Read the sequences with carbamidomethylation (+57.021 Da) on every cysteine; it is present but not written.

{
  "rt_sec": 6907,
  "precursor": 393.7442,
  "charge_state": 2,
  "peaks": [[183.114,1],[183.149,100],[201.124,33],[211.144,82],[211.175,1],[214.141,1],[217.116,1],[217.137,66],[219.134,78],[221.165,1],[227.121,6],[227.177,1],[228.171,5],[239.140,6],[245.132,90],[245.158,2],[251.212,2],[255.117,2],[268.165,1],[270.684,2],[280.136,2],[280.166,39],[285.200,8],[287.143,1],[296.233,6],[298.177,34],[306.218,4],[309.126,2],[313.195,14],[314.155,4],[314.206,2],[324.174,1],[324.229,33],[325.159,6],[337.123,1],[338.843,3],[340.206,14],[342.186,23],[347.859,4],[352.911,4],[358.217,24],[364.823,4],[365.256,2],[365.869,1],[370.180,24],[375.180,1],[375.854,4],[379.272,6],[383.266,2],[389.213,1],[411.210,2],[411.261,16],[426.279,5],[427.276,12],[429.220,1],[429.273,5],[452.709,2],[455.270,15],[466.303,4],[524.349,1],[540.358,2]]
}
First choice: LMLPISL, more likely than not, 80% / something unlisted, less likely, 20%
Observed mass: 785.474 Da
Interpreted peaks:
| m/z | ion |
|---|---|
| 183.149 | internal LP-28 |
| 201.124 | y2-18 |
| 211.144 | internal LP |
| 217.137 | a2 |
| 219.134 | y2 |
| 227.121 | b2-18 |
| 245.132 | b2 |
| 280.166 | internal PIS-18 |
| 298.177 | internal PIS |
| 314.206 | y3-18 |
| 324.229 | internal LPI |
| 340.206 | b3-18 |
| 342.186 | internal MLP |
| 358.217 | b3 |
| 411.261 | y4-18 |
| 427.276 | a4 |
| 429.273 | y4 |
| 455.270 | b4 |
| 524.349 | y5-18 |

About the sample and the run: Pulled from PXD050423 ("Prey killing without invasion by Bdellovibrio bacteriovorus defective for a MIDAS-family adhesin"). Experimental condition: organism: Escherichia coli prey with Bdellovibrio bacteriovorus predator; strain: B. bacteriovorus HD100 Δbd0875 on E. coli S17-1; material: empty bdelloplasts enriched by Percoll gradient; genotype: predator deletion of bd0875 (MIDAS adhesin). The proteins had been digested by trypsin. Acquisition details: instrument Q Exactive, fragmentation HCD.